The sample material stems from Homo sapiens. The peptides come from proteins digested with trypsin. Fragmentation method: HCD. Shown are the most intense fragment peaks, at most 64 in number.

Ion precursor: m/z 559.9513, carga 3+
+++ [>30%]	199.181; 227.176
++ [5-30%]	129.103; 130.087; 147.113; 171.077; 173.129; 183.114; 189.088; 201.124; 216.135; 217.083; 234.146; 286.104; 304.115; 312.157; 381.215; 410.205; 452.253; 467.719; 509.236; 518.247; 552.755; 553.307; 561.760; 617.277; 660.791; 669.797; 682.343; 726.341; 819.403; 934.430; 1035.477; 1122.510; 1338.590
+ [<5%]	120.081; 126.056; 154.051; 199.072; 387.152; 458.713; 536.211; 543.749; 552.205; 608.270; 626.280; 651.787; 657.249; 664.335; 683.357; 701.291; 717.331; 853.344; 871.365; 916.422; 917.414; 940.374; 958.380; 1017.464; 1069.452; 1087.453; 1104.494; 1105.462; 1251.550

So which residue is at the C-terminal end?
K = lysine.

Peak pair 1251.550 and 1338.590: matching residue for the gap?
Difference 87.040, in line with serine (S) (residue mass 87.032).

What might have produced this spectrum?
ILISESTN(deam)HETAFSK 99%

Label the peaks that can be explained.
immonium F 120.081 | y(1)-H2O 129.103 | y(1)-NH3 130.087 | y(1) 147.113 | ST-H2O internal 171.077 | IS-CO internal 173.129 | IS-H2O internal 183.114 | ST internal 189.088 | SE-H2O internal 199.072 | a(2) 199.181 | IS internal 201.124 | y(2)-H2O 216.135 | SE internal 217.083 | b(2) 227.176 | y(2) 234.146 | SES-H2O internal 286.104 | SES internal 304.115 | y(3) 381.215 | y(7)++ 410.205 | y(4) 452.253 | y(8)-H2O++ 458.713 | y(8)++ 467.719 | y(9)-H2O++ 509.236 | y(9)++ 518.247 | y(10)-H2O++ 552.755 | y(10)++ 561.760 | y(11)-H2O++ 617.277 | y(11)++ 626.280 | y(12)-H2O++ 660.791 | y(6)-H2O 664.335 | y(12)++ 669.797 | y(6) 682.343 | y(13)-H2O++ 717.331 | y(13)++ 726.341 | y(7) 819.403 | y(8)-H2O 916.422 | y(8) 934.430 | y(9)-H2O 1017.464 | y(9) 1035.477 | y(10)-H2O 1104.494 | y(10) 1122.510 | y(11) 1251.550 | y(12) 1338.590

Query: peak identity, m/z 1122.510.
m/z: 1122.510 | Ion: y(10) | Description: the last 10 residues (STNHETAFSK), charge 1+

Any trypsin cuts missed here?
Missed cleavages: none.

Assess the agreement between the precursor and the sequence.
A theoretical m/z of 559.9492 puts the error at +3.8 ppm.

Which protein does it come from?
Potassium voltage-gated channel subfamily A member 10 (KCNA10, Q16322), residues 51 to 65.